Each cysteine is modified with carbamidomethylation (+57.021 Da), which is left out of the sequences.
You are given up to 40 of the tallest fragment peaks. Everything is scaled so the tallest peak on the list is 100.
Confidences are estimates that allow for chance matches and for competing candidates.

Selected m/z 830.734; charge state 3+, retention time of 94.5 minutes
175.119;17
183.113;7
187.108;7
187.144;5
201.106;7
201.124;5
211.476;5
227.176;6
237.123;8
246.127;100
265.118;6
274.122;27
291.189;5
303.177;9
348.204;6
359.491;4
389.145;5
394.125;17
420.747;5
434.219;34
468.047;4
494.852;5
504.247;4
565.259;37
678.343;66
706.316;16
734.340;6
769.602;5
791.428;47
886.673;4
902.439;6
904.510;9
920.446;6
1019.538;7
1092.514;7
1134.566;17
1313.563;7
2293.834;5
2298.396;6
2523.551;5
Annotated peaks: 246.127 a2, 678.343 y5, 791.428 y6, 565.259 y4, 434.219 y3, 274.122 b2, 175.119 y1, 394.125 internal YDD, 1134.566 y9, 706.316 internal PIHNED, 303.177 y2, 904.510 y7, 237.123 internal TY-CO, 1019.538 y8, 1092.514 b9, 265.118 internal TY, 348.204 internal PIH, 227.176 internal LL
Call: CIPIHNEDLTYDDLLLMMQR
Posterior probability: 99%
Runners-up: nothing close
PTMs: only the fixed ones
Chemical formula: C107H172N28O34S3
Monoisotopic mass: 2489.1753 Da
Explained intensity: 79%
Neutral mass: 2489.180 Da
Order not fixed by the main ion series: C1-I2, P3-L9, T10-Y11

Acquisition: Protein cleavage by trypsin. The peptides were measured on Q Exactive.